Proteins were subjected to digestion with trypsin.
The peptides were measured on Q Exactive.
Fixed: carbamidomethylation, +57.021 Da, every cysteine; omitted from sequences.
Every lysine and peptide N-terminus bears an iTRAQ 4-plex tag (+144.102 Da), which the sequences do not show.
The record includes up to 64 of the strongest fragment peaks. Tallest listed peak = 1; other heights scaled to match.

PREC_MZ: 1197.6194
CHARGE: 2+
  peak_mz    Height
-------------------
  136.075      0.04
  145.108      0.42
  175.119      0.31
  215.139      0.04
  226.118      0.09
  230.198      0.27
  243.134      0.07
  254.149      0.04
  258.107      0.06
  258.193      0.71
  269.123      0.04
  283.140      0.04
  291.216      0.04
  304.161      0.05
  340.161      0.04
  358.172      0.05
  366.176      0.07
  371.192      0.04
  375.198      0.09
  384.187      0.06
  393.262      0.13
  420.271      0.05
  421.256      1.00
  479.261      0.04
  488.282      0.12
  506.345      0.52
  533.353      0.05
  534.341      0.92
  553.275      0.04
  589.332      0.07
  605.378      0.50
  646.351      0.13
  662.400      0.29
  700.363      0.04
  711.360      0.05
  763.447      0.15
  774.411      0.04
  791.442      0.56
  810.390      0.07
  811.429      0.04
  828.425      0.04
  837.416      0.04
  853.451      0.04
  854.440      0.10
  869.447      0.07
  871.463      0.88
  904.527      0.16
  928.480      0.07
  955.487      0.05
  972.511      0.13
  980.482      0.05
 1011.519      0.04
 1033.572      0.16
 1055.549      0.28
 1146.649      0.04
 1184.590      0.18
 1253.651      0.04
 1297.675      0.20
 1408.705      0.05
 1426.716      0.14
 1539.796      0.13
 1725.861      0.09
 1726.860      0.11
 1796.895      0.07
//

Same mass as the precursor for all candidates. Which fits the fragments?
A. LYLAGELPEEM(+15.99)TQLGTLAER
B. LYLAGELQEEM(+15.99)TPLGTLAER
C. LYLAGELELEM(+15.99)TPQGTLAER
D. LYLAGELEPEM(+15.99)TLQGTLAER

LYLAGELELEM(+15.99)TPQGTLAER, candidate C. How many b and y ions match? 13 for A, 13 for B, 18 for C and 15 for D.

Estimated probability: 99%
Explained peaks:
175.119 y1+
304.161 y2+
375.198 y3+
488.282 y4+
589.332 y5+
646.351 y6+
774.411 y7+
871.463 y8+
972.511 y9+
258.193 b1+
421.256 b2+
534.341 b3+
605.378 b4+
662.400 b5+
791.442 b6+
904.527 b7+
1033.572 b8+
1146.649 b9+
358.172 y3-NH3+
853.451 y8-H2O+
854.440 y8-NH3+
955.487 y9-NH3+
1055.549 y10-CH4SO+
1184.590 y11-CH4SO+
1297.675 y12-CH4SO+
1426.716 y13-CH4SO+
1539.796 y14-CH4SO+
1725.861 y16-CH4SO+
1796.895 y17-CH4SO+
230.198 a1+
393.262 a2+
506.345 a3+
763.447 a6+
215.139 TL internal
226.118 PQ internal
243.134 EL internal
258.107 AGE internal
283.140 PQG internal
371.192 LAGE internal
384.187 TPQG internal
136.075 imm(Y)
145.108 cleaved tag
1726.860 y16-CH4SO+ iso1